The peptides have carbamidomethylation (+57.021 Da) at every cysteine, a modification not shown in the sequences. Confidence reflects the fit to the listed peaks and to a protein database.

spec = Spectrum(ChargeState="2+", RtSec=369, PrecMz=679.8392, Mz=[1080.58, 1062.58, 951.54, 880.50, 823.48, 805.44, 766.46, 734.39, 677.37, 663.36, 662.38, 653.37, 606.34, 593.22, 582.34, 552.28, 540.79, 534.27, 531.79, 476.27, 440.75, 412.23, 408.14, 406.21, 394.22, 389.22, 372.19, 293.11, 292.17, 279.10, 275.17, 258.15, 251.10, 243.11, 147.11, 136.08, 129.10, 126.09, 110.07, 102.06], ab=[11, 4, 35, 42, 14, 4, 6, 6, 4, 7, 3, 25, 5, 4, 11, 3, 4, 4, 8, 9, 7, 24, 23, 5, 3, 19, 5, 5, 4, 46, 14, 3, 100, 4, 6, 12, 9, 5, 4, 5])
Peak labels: 147.11 y1 +K, 275.17 y3 +GA, 412.23 y4 +H, 582.34 y5 +K(+42.01), 653.37 y6 +A, 766.46 y7 +I, 823.48 y8 +G, 880.50 y9 +G, 440.75 y9^2, 951.54 y10 +A, 476.27 y10^2, 1080.58 y11 +E, 540.79 y11^2, 279.10 b2 +DY, 408.14 b3 +E, 593.22 b6 +AGG, 129.10 y1-H2O, 258.15 y3-NH3, 394.22 y4-H2O, 1062.58 y11-H2O, 531.79 y11-H2O^2, 251.10 a2, 293.11 internal-YE, 102.06 imm E, 110.07 imm H, 126.09 imm K(ac)-NH3, 136.08 imm Y
Peptide candidates: {"DYEAGGIAK(+42.01)HGAK": "99%"}
PTMs: acetylation on K9 | Chemical formula: C59H91N17O20 | Intensity explained: 86% | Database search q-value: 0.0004 | Organism: Streptomyces coelicolor

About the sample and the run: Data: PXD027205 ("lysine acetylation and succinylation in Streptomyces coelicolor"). Species of origin: Streptomyces coelicolor. The sample: strain: M145; material: mycelium cells; medium: TSB with 50 mM glucose; time: log phase, 2 days. Digest: trypsin. Spectra were acquired by HCD fragmentation; the instrument was Q Exactive HF-X.